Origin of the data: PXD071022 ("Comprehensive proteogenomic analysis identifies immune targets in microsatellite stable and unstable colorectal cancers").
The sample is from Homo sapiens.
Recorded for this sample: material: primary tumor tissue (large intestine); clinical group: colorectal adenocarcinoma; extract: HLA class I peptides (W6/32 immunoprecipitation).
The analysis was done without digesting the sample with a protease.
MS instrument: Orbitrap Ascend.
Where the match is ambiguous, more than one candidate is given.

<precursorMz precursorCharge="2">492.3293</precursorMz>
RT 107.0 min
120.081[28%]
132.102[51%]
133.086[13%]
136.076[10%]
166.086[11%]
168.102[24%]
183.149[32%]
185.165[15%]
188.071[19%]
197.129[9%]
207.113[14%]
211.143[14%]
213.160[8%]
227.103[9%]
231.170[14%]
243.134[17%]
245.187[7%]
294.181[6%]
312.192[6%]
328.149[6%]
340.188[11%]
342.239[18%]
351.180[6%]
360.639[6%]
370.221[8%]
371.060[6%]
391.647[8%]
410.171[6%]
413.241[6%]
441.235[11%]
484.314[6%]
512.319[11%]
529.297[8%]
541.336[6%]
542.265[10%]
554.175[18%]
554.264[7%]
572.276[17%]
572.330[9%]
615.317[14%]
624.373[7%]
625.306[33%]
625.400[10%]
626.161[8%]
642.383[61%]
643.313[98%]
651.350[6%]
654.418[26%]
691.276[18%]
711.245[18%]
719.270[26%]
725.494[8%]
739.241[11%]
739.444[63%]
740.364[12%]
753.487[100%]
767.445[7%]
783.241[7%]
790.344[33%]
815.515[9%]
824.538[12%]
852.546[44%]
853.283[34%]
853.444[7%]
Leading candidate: LVSAGLLVVI - toss-up; LGVTLGLVVL - long shot; KELIGLVVL - long shot
More than one sequence is compatible with the scan.
Precursor neutral mass: 982.644 Da
Fragment annotation (top candidate): 132.102 -> y1, 185.165 -> a2, 213.160 -> b2, 231.170 -> y2, 541.336 -> b6, 654.418 -> b7, 725.494 -> a8, 753.487 -> b8
Probable second peptide in the scan: TPEIMAPIL/2 at m/z 492.78, with 245.187 -> y2, 328.149 -> b3, 342.239 -> y3, 441.235 -> b4, 572.276 -> b5, 643.313 -> b6, 740.364 -> b7, 853.444 -> b8